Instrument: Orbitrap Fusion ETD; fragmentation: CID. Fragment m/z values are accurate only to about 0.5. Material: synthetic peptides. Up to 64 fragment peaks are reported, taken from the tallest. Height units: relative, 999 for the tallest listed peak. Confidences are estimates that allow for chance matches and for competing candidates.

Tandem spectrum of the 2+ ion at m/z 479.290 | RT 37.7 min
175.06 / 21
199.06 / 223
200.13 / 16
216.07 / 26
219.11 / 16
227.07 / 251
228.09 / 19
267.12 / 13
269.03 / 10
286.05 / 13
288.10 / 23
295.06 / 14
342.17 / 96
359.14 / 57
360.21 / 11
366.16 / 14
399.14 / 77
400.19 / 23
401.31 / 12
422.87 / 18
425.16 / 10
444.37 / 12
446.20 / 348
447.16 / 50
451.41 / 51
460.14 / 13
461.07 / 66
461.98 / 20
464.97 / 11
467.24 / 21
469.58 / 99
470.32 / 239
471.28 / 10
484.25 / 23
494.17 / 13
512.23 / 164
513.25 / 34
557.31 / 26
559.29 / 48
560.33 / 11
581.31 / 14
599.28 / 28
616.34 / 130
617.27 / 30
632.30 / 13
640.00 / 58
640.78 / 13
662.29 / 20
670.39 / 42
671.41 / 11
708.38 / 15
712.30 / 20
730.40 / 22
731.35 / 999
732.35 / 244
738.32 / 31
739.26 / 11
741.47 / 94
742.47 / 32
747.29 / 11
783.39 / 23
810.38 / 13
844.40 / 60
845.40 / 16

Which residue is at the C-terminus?
Arginine (R)

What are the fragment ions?
* 175.06 = y1
* 288.10 = y2
* 359.14 = y3
* 446.20 = y4
* 559.29 = y5
* 616.34 = y6
* 731.35 = y7
* 844.40 = y8
* 227.07 = b2
* 342.17 = b3
* 399.14 = b4
* 512.23 = b5
* 670.39 = b7
* 783.39 = b8
* 199.06 = a2
* 484.25 = a5
* 470.32 = precursor-H2O++
* 360.21 = y3 M+1
* 400.19 = b4 M+1
* 447.16 = y4 M+1
* 513.25 = b5 M+1
* 560.33 = y5 M+1
* 617.27 = y6 M+1
* 671.41 = b7 M+1
* 732.35 = y7 M+1
* 845.40 = y8 M+1

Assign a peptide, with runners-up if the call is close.
ILDGISALR
Match probability: 99%

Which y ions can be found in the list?
y1, y2, y3, y4, y5, y6, y7 and y8.

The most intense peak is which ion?
That peak, m/z 731.35, is y7: the last 7 residues (DGISALR), charge 1+.

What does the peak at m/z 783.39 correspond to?
The ion observed at m/z 783.39 is b8. It represents the first 8 residues (ILDGISAL), charge 1+.